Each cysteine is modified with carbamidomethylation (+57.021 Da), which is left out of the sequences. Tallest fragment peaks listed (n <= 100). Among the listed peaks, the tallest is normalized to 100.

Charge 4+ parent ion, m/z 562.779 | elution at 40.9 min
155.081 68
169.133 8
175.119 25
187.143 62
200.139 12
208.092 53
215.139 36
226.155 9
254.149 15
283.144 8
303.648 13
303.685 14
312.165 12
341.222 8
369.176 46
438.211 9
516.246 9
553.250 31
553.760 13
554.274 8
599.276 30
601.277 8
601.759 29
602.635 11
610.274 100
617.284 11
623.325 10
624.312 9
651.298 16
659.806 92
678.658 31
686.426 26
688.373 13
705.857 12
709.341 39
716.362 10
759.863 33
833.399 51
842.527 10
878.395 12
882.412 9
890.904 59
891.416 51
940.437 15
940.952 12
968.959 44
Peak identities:
155.081 → int. PG
175.119 → y1
187.143 → a2
215.139 → b2
254.149 → int. PGV
303.648 → y4-NH3++
312.165 → y4++
369.176 → y8+++
438.211 → y6++
516.246 → int. PGVDF
553.250 → y8++
601.277 → y9-H2O++
601.759 → y9-NH3++
610.274 → y9++
623.325 → y4
651.298 → y10-NH3++
659.806 → y10++
678.658 → y17+++
709.341 → y11++
759.863 → y12++
833.399 → y13++
882.412 → y14-NH3++
890.904 → y14++
940.437 → y15++
968.959 → y16++
Peptide: LTPGVDFTVVNTEHDERYR
Probability correct: 99%
Modified residues: none
Elemental formula: C98H150N28O33
Backbone bonds with an ion: 13 of 18
Residues whose order the peaks leave open: L1-T2, T12-E13, H14-D15, E16-Y18

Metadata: organism=Burkholderia sp. H5.7(2011). Two Burkholderia strains isolated from uranium-contaminated soil were grown in microcosms with or without uranyl nitrate to study how they cope with uranium stress. Cell proteomes from treated and untreated cultures at day 1, the time of maximum uranium depletion, were compared by label-free shotgun proteomics alongside genome sequencing. Experimental condition: strain: SRS-46; genome: SAMN08567954; material: cells; treatment: untreated (no uranium); dose: 0 µM uranium; time: 1 day; medium: 4 M medium with 0.04% yeast extract. Digestion: trypsin. The spectra were recorded on Q Exactive.